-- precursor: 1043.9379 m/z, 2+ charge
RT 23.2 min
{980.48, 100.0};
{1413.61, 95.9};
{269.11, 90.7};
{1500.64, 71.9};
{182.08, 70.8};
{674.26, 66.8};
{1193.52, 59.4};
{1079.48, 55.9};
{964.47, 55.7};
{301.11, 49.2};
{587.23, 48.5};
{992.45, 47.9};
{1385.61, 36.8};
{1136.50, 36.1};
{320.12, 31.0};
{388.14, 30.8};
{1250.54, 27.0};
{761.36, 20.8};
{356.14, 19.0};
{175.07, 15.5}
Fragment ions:
182.08 → y1
269.11 → y2
356.14 → y3
587.23 → y6
674.26 → y7
761.36 → b9
992.45 → b12
1079.48 → b13
1136.50 → b14
1193.52 → b15
1250.54 → b16
1413.61 → b17
1500.64 → b18
1385.61 → a17
175.07 → internal-SS
Call: AAFGGSGGRGSSSGGGYSSGSSSY (high)
Chemical formula: C84H123N27O36 | Precursor error: -0.6 ppm | Explained intensity: 74% | Cleavages seen: 11 of 23 | Neutral mass: 2085.861 Da | Residues whose order the peaks leave open: A1-R9, G10-S12, S19-S21

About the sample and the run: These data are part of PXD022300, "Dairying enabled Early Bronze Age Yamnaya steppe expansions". The sample originates from Homo sapiens. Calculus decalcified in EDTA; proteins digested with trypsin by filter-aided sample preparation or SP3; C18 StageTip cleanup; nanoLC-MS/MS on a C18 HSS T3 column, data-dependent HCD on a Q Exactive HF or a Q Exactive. The sample: material: dental calculus (ancient). enzyme=trypsin. Acquired on Q Exactive HF.